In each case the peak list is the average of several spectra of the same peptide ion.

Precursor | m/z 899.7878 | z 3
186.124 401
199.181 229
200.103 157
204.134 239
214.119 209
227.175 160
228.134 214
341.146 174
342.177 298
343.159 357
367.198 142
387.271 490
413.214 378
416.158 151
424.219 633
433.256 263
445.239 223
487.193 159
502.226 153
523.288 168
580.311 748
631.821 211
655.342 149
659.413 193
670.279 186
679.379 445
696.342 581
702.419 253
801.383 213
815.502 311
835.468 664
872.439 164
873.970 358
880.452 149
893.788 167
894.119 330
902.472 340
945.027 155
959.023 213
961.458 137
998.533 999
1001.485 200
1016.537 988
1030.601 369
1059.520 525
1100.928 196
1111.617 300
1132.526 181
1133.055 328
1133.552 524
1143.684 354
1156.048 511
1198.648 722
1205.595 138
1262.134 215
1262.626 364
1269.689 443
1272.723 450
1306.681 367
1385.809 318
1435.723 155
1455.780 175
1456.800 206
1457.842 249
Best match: IYRFPVSQSIDELMEAC[Carbamidomethyl]RDVIR
Confidence: fairly confident
Lower-ranked matches: n/a
Mods: carbamidomethylation on C17 | Chemical formula: C117H189N33O36S2 | Source protein: Branched-chain-amino-acid aminotransferase (ilvE, P0AB80) | Location: 67-88 | Organism: Escherichia coli | Order not fixed by the main ion series: I1-R3, P5-V6, S7-D11, L13-E15, A16-D19, V20-I21
Ion assignments: 387.271 (y3+), 433.256 (b3+), 445.239 (y7++), 631.821 (y10++), 696.342 (y11++), 872.439 (y7-NH3+), 893.788 (prec-H2O+++), 894.119 (prec-NH3+++), 961.458 (y16++), 1001.485 (y8-NH3+), 1059.520 (y18++), 1132.526 (y9-NH3+), 1133.055 (y19++), 1133.552 (y19++ isotope), 1156.048 (b19++), 1262.134 (b21++), 1262.626 (y10+), 1306.681 (b11+), 1435.723 (b12+)

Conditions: The origin of the sample is Escherichia coli. Fragmentation = HCD.